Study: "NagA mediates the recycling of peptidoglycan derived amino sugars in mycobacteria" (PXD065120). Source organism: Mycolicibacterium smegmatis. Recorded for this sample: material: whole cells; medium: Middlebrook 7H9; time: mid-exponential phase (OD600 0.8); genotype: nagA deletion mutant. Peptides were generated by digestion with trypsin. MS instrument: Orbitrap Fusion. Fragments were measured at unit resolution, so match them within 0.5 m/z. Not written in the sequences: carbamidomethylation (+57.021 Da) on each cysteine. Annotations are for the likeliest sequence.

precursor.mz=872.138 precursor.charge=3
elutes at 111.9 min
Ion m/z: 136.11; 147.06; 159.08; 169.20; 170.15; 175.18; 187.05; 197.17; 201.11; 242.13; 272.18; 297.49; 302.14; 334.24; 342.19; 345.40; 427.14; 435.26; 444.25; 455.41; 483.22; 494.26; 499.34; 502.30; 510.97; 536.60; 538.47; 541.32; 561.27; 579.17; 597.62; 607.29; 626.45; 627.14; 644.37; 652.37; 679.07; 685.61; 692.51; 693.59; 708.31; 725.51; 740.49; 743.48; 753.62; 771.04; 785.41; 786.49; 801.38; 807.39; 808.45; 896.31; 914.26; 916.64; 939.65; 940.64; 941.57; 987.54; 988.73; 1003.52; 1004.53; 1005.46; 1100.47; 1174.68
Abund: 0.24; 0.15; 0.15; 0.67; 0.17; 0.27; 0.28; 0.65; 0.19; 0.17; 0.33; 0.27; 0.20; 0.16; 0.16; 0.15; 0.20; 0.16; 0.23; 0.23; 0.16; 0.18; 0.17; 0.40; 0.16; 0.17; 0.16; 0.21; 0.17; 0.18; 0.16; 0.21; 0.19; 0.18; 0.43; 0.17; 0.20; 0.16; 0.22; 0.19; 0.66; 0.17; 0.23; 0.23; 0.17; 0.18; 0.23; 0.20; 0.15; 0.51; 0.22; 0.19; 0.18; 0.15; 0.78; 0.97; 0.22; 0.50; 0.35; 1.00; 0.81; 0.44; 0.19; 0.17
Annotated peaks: y1 175.18, y3^2 197.17, y5 607.29, y6 708.31, y7 807.39, y9 1003.52, y9^2 502.30, b2 187.05, b8 785.41, a2 159.08, y7 iso1 808.45
Peptide call: GEATAELLELAELTGIPVVTTLM[Oxidation]AR
P(correct): 90%
Next best: none
Elemental formula: C114H196N28O39S
Protein: Acetolactate synthase (ilvB, I7FZV4)
Protein positions: 251-275
Taxon: Mycolicibacterium smegmatis
Order taken from the database: G1-E2, A3-L8, E9-I16, P17-V18, T21-L22, M23-A24